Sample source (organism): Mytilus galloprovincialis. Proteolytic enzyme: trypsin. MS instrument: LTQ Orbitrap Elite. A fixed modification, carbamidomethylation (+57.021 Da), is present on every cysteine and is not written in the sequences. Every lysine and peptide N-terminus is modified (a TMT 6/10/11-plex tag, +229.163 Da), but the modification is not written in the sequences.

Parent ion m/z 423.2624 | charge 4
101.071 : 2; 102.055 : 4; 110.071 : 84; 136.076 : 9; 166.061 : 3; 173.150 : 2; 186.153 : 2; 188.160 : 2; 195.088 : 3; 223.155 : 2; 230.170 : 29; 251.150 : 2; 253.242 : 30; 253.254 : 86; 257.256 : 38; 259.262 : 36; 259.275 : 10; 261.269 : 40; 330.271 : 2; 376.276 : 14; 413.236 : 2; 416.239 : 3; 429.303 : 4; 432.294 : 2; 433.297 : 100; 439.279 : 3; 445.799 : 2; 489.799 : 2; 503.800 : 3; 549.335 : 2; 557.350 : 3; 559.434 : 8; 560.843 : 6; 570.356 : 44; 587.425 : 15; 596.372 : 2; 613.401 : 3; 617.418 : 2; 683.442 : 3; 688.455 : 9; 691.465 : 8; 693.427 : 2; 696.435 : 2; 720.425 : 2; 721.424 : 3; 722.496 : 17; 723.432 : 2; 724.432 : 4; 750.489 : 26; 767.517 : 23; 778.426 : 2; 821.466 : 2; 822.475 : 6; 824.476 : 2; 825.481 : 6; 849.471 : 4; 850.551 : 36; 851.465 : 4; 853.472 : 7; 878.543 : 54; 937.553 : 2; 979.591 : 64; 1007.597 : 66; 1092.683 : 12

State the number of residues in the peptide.
Length: 8 residues.

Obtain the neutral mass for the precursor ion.
1689.020 Da; that is (m/z − 1.00728) times 4.

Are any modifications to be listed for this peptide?
Negative.

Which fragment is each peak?
y1 +K 376.276; y2 +G 433.297; y3 +H 570.356; y4 +L 683.442; b1 +K 587.425; b2 +Y 750.489; b3 +Q 878.543; b4 +E 1007.597; b5++ +L 560.843; a1 559.434; a2 722.496; a3 850.551; a4 979.591; internal HG 195.088; internal LH-CO 223.155; internal LH 251.150; imm. Q 101.071; imm. E 102.055; imm. H 110.071; imm. Y 136.076; whole tag 230.170

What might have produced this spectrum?
KYQELHGK - very strong, 99%